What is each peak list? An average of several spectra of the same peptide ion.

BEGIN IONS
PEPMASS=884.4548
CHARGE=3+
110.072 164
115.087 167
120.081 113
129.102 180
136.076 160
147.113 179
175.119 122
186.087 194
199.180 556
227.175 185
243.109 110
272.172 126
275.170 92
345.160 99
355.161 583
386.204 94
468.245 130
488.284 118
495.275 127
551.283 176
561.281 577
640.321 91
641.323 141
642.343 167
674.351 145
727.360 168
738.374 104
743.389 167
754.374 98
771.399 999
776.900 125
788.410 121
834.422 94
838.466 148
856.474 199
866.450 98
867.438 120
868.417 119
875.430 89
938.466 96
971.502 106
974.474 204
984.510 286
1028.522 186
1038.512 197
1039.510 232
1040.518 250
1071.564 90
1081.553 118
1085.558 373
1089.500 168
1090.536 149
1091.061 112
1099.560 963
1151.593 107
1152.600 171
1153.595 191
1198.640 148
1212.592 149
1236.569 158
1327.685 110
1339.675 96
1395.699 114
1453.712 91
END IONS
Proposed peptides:
#1 MIIHFTLN(+0.98)GAPQELTVNPGENVQK	very strong
Modifications: deamidation on N8; Intensity explained: 61%; Species: Escherichia coli
Ions assigned:
147.11: y1
275.17: y2
488.28: y4
674.35: y6
771.40: y7
386.20: y7^2
984.51: y9
1085.56: y10
1198.64: y11
1327.69: y12
776.90: y14^2
495.28: b4
642.34: b5
743.39: b6
856.47: b7
971.50: b8
1028.52: b9
1099.56: b10
1453.71: b13
727.36: b13^2
834.42: b15^2
129.10: y1-H2O
754.37: y7-NH3
867.44: y8-H2O
868.42: y8-NH3
838.47: b7-H2O
1081.55: b10-H2O
1071.56: a10
199.18: II-CO internal
227.18: II internal
355.16: PQE internal
468.25: PQEL internal
110.07: immonium H
120.08: immonium F

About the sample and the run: Source organism: Escherichia coli. Fragmentation = HCD.